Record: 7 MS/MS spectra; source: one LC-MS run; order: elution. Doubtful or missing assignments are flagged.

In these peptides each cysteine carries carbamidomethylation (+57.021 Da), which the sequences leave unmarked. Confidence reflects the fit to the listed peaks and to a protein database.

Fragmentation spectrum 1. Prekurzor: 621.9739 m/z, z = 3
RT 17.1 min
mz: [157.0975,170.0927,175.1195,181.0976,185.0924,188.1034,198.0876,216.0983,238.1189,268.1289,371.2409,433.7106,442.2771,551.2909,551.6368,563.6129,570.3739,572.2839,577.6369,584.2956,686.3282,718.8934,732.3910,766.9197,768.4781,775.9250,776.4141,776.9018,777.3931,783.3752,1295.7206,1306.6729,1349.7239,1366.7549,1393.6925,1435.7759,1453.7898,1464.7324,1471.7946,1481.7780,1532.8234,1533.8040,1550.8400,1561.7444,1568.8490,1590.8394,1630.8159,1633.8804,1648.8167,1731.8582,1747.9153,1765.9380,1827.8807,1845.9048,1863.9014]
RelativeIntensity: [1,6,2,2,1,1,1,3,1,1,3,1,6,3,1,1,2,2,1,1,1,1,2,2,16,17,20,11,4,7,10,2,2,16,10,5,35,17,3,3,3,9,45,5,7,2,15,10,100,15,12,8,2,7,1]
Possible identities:
1. GGTPSASTRNS[Phospho]PTKAPVR (prob. 80%)
2. GGTPSAS[Phospho]TRNSPTKAPVR (prob. 10%)
3. GGTPSAST[Phospho]RNSPTKAPVR (prob. 10%)
Peak annotations (best match): int(PS-CO) at 157.10 | y(1) at 175.12 | int(PS) at 185.09 | a(3) at 188.10 | b(3)-H2O at 198.09 | b(3) at 216.10 | y(3) at 371.24 | y(4) at 442.28 | y(5) at 570.37 | y(7) at 768.48 | y(15)-H3PO4²⁺ at 775.93 | y(12)-H3PO4 at 1295.72 | y(11) at 1306.67 | y(13)-H3PO4 at 1366.75 | y(12) at 1393.69 | y(14)-H3PO4 at 1453.79 | y(13) at 1464.73 | y(15)-H3PO4 at 1550.84 | y(15)-H2O at 1630.82 | y(15) at 1648.82 | y(16)-H2O at 1731.86 | prec at 1863.90

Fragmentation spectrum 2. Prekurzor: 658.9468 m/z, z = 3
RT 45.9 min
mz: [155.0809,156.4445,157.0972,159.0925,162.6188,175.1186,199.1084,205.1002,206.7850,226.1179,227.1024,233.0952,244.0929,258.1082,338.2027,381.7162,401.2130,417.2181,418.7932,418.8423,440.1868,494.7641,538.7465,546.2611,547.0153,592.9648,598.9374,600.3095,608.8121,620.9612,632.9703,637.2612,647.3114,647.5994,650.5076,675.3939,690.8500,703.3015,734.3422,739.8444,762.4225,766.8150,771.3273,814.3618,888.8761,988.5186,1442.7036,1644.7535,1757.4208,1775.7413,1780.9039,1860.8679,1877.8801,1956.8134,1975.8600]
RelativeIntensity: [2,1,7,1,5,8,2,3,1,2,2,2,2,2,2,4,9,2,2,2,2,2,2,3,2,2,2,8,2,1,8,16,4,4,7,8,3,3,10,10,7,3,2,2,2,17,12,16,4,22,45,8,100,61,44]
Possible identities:
1. TMSNEQES[Phospho]PESPFQKR (prob. 85%)
2. TMS[Phospho]NEQESPESPFQKR (prob. 5%)
Formula: C78H124N23O33PS | Calculated mass: 1973.8190 Da | Matched intensity: 14% | Bond coverage: 6 of 15
Peak annotations (best match): y(1) at 175.12 | a(2) at 205.10 | b(2) at 233.10 | y(5)²⁺ at 338.20 | y(6)²⁺ at 381.72 | y(8)²⁺ at 494.76 | y(5) at 675.39 | y(6) at 762.42 | y(12)²⁺ at 771.33 | y(8) at 988.52 | y(14)-H3PO4 at 1644.75

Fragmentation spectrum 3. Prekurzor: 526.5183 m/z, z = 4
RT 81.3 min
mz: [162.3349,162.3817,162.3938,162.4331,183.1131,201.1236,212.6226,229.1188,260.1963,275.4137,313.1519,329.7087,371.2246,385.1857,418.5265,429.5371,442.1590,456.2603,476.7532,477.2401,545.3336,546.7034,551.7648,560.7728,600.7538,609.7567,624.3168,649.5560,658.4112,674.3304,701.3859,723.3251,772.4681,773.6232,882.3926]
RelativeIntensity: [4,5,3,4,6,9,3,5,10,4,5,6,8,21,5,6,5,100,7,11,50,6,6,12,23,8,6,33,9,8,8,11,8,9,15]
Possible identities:
1. SDKT[Phospho]PDRGPPSLNLGVELK (prob. 45%)
2. S[Phospho]DKTPDRGPPSLNLGVELK (prob. 35%)
3. SDKTPDRGPPS[Phospho]LNLGVELK (prob. 5%)
Peak annotations (best match): y(2) at 260.20 | b(3)-H2O at 313.15 | y(6)²⁺ at 329.71 | y(3)-H2O at 371.22 | y(5) at 545.33 | b(11)-H3PO4²⁺ at 560.77 | b(11)-H2O²⁺ at 600.75 | b(11)²⁺ at 609.76 | y(6) at 658.41 | b(13)-H3PO4²⁺ at 674.33 | b(13)²⁺ at 723.33 | y(7) at 772.47

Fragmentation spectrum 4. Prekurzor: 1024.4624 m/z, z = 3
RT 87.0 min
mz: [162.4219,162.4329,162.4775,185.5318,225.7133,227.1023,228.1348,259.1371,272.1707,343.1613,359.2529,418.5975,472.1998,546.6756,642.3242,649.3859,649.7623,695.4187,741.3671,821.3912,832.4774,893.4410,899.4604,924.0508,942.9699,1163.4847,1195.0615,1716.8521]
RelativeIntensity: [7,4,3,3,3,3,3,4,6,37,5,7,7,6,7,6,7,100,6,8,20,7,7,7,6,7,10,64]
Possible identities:
1. INDLEGGQM[Oxidation]DVS[Phospho]PGQTADESVHPVNIPR (prob. 85%)
2. other (prob. 15%)
Formula: C124H200N37O50PS | Calculated mass: 3070.3703 Da | Matched intensity: 73% | Bond coverage: 6 of 27
Peak annotations: b(2) at 228.13 | y(2) at 272.17 | b(3) at 343.16 | int(NDLE) at 472.20 | y(6) at 695.42 | y(7) at 832.48 | y(17)-H3PO4²⁺ at 893.44 | y(18)-H3PO4²⁺ at 942.97 | y(23)-H3PO4²⁺ at 1195.06 | y(16) at 1716.85

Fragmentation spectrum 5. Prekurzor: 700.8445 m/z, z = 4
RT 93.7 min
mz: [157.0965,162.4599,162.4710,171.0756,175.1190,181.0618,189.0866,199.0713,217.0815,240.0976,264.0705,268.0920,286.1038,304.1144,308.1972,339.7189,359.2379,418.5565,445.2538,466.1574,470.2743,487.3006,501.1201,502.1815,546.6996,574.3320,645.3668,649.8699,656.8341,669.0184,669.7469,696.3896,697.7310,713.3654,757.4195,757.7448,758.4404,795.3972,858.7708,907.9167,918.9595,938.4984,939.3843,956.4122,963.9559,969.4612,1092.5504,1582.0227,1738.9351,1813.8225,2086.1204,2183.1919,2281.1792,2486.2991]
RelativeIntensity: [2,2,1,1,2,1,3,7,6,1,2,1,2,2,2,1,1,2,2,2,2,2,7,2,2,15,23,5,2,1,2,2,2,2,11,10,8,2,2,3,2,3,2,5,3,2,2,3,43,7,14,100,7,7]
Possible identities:
1. ESSESPPIHPLSRESS[Phospho]EIIASQALR (prob. 40%)
2. ESSESPPIHPLSRES[Phospho]SEIIASQALR (prob. 35%)
3. ESSESPPIHPLS[Phospho]RESSEIIASQALR (prob. 25%)
Peak annotations (best match): y(1) at 175.12 | a(2) at 189.09 | b(2)-H2O at 199.07 | b(2) at 217.08 | b(3)-H2O at 286.10 | b(3) at 304.11 | int(PPI) at 308.20 | y(3) at 359.24 | int(PPIH) at 445.25 | y(4)-NH3 at 470.27 | y(4) at 487.30 | b(5)-H2O at 502.18 | y(5) at 574.33 | y(6) at 645.37 | y(7) at 758.44 | y(16)²⁺ at 918.96 | y(17)-H3PO4²⁺ at 938.50 | b(17)-H2O²⁺ at 956.41 | y(19)²⁺ at 1092.55 | y(16)-H3PO4 at 1738.94 | y(19)-H3PO4 at 2086.12 | y(20)-H3PO4 at 2183.19 | y(20) at 2281.18 | y(23)-H3PO4 at 2486.30

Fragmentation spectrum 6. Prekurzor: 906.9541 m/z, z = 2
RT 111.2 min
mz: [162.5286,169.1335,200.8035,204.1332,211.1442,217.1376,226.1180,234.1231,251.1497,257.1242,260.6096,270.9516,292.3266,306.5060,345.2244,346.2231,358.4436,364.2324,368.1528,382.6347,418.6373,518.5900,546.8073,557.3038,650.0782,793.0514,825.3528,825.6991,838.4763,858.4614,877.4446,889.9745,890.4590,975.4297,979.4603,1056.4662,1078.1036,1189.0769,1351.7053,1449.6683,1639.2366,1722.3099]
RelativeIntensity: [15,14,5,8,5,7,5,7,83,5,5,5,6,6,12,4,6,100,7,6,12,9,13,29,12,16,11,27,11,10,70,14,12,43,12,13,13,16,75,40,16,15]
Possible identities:
1. IHLPLTYPPGS[Phospho]PDLGR (prob. 90%)
Formula: C80H126N21O25P | Calculated mass: 1811.8971 Da | Matched intensity: 59% | Bond coverage: 5 of 15
Peak annotations: int(LP) at 211.14 | b(2) at 251.15 | y(3) at 345.22 | b(3)-H2O at 346.22 | b(3) at 364.23 | y(5) at 557.30 | b(7) at 838.48 | y(9)-H3PO4 at 877.44 | y(9) at 975.43 | y(13)-H3PO4 at 1351.71 | y(13) at 1449.67

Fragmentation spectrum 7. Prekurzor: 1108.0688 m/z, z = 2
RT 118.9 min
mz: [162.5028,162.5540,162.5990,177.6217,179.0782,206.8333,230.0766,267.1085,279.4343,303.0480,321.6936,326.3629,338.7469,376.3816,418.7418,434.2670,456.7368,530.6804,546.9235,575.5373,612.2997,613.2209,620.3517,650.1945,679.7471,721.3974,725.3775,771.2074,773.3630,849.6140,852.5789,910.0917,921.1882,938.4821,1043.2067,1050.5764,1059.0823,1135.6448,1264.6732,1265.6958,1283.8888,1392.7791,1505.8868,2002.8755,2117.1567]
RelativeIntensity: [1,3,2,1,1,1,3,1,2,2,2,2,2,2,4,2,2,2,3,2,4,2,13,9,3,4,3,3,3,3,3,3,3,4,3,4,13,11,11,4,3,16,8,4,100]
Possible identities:
1. S[Phospho]NSVEIIKESLTLTPGPPPR (prob. 85%)
2. SNS[Phospho]VEIIKESLTLTPGPPPR (prob. 5%)
Formula: C94H160N25O34P | Calculated mass: 2214.1297 Da | Matched intensity: 27% | Bond coverage: 5 of 19
Peak annotations (best match): b(6)-H3PO4 at 612.30 | y(6) at 620.35 | y(7) at 721.40 | b(7)-H3PO4 at 725.38 | prec-H3PO4²⁺ at 1059.08 | y(11) at 1135.64 | y(12) at 1264.67 | y(13) at 1392.78

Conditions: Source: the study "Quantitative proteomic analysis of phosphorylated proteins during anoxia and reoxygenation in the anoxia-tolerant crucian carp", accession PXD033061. Sample species: Carassius carassius. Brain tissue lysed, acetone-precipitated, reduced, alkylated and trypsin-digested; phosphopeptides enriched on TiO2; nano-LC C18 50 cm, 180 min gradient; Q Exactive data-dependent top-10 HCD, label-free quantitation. Sample details: material: brain; extract: phosphopeptides (TiO2 enrichment). Proteins were cut into peptides with trypsin. MS used: Q Exactive.